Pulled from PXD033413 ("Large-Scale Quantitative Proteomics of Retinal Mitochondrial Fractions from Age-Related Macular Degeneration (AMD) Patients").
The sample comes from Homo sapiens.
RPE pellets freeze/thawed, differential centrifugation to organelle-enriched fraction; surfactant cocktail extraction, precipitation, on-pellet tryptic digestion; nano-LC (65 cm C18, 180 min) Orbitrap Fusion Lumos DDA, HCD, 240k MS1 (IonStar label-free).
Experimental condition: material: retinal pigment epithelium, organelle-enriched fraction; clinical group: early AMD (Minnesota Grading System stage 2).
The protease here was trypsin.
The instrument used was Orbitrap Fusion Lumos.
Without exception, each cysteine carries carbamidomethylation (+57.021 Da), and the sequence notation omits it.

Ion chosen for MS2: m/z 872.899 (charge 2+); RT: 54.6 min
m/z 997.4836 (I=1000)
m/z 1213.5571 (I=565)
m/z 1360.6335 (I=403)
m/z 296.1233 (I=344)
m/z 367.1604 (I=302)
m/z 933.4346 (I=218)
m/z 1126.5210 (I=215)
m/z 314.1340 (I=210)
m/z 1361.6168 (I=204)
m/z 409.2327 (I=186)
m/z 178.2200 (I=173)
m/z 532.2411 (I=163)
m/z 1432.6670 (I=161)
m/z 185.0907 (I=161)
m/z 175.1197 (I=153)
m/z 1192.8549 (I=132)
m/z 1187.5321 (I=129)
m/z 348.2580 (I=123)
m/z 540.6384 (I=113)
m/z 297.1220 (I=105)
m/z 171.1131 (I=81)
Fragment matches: 175.1197 is y(1) +R, 409.2327 is y(3) +PH, 997.4836 is y(8), 1126.5210 is y(9) +E, 1213.5571 is y(10) +S, 1360.6335 is y(11) +F, 314.1340 is b(3) +DPT, 532.2411 is b(5) +AF, 296.1233 is b(3)-18, 367.1604 is b(4)-18, 185.0907 is a(2)
Interpretation: DPTAFSEPESFQPHR [0.99]
PTMs: none
Formula: C77H109N21O26
Cleavages seen: 7 of 14
Source protein: Sterol 26-hydroxylase, mitochondrial (CYP27A1, Q02318)
Position in protein: 434-448
Species: Homo sapiens
Neutral mass: 1743.783 Da
Residues whose order the peaks leave open: D1-T3, P8-Q12, P13-H14